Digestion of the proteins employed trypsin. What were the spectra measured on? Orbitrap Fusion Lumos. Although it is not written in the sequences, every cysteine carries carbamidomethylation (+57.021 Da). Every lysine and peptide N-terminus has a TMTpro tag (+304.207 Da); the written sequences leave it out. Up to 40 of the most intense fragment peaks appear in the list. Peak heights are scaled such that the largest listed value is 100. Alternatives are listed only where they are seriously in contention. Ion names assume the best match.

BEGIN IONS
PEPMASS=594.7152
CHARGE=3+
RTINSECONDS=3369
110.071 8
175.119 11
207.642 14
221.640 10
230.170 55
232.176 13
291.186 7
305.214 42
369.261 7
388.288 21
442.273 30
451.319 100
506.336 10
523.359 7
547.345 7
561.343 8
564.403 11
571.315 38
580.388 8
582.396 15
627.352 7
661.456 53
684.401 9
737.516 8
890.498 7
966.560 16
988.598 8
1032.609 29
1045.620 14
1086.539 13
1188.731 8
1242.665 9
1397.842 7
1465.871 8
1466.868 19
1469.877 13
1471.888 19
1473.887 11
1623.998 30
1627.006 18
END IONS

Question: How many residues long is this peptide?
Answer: 8 residues.

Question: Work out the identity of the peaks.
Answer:
m/z 451.319: y1+ +K
m/z 564.403: y2+ +L
m/z 661.456: y3+ +P
m/z 988.598: y6+ +PTE
m/z 1045.620: y7+ +G
m/z 737.516: b1+ +K
m/z 369.261: b1++
m/z 561.343: b5++
m/z 305.214: whole tag

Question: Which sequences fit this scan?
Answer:
- KGPTEPLK, 0.99

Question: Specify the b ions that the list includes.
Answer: b1 and b5.

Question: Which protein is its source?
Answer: Pyridoxal phosphate homeostasis protein (Plpbp, Q9Z2Y8), residues 133 to 140.